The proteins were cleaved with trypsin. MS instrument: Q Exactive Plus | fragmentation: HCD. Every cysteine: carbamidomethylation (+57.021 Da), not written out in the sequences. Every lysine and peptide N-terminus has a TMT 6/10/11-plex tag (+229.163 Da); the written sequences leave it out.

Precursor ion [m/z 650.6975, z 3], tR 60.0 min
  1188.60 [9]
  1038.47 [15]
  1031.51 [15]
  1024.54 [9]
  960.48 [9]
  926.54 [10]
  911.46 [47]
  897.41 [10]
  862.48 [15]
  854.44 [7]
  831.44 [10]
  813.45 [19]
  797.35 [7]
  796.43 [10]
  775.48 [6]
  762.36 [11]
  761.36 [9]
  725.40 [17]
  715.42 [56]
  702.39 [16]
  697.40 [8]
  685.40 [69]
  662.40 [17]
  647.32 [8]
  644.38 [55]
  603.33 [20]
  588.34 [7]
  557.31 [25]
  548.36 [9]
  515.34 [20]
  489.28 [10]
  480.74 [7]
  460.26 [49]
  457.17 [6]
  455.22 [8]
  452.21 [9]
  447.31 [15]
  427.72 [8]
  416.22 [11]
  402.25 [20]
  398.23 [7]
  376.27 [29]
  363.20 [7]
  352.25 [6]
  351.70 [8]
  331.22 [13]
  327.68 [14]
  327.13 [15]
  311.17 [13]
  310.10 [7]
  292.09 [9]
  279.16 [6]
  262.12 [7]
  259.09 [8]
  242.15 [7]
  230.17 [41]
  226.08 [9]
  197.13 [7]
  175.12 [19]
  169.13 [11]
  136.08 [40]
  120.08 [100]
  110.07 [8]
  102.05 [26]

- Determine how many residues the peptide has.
  16 amino acid residues.

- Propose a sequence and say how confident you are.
  TEPPAEGLLQPVNLSR
P(correct): 0.99

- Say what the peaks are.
  imm. E (102.05); y(1) (175.12); intact tag (230.17); internal-PVN (311.17); b(1) (331.22); y(7)-H2O(2+) (398.23); internal-PPAEG (452.21); b(2) (460.26); y(4) (489.28); b(3) (557.31); y(5) (588.34); y(6) (685.40); a(5) (697.40); b(5) (725.40); y(7)-NH3 (796.43); y(7) (813.45); b(6) (854.44); b(7) (911.46); y(8) (926.54); b(8) (1024.54)

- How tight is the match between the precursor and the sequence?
  Using the theoretical m/z of 650.7001, one obtains an error of -4.0 ppm.

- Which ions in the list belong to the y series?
  y1, y4, y5, y6, y7 and y8.

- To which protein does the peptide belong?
  Nucleolar protein 6 (Nol6, Q8R5K4), residues 51 to 66.

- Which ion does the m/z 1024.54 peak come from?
  The peak at m/z 1024.54 is the ion b(8), which here means the first 8 residues (TEPPAEGL), charge 1+.